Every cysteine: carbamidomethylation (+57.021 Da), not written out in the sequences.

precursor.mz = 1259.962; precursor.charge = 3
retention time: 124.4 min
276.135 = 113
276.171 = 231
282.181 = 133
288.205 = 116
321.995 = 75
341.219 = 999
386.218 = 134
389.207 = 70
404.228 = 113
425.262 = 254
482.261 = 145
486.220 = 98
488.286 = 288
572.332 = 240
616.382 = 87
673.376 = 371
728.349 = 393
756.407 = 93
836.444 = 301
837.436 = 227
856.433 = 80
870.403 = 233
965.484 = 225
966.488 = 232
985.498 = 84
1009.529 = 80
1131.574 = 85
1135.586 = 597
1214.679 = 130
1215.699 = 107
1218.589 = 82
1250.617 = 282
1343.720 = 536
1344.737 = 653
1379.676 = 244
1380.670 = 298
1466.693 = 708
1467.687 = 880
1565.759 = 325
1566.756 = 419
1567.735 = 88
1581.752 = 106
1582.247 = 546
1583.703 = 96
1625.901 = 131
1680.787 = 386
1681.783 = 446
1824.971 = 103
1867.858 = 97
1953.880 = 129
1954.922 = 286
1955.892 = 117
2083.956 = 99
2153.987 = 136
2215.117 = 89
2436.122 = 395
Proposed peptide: LVQFKPGTTEIEPALAESWDVSEDGLEYTFHLR (confidence 0.99)
Molecular formula: C172H257N41O55; Calculated mass: 3776.8574 Da; Backbone bonds with an ion: 19 of 32; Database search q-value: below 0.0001; Source protein: Extracellular solute-binding protein, family 5 (Pden_1671, A1B2M4); Position in protein: 64-96; Species: Paracoccus denitrificans
Fragment annotation: 276.135 int(QF) | 276.171 int(FK) | 282.181 int(PAL) | 288.205 y2 | 341.219 b3 | 404.228 int(QFK) | 425.262 y3 | 482.261 int(PALAE) | 486.220 int(PGTTE) | 488.286 b4 | 572.332 y4 | 616.382 b5 | 673.376 y5 | 756.407 b14(2+) | 836.444 y6 | 965.484 y7 | 966.488 y7 13C | 1135.586 y9 | 1214.679 b11 | 1250.617 y10 | 1343.720 b12 | 1466.693 y12 | 1467.687 y12 13C | 1565.759 y13 | 1566.756 y13 13C | 1581.752 y28(2+) | 1680.787 y14 | 1681.783 y14 13C | 1824.971 b17 | 1953.880 y16 | 2153.987 y18

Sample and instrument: Organism: Paracoccus denitrificans PD1222. Sample details: strain: PD1222; material: cells; time: mid-exponential phase; extract: SDS lysate, tryptic peptides (SP3). The digesting enzyme was trypsin. These spectra were measured on Q Exactive.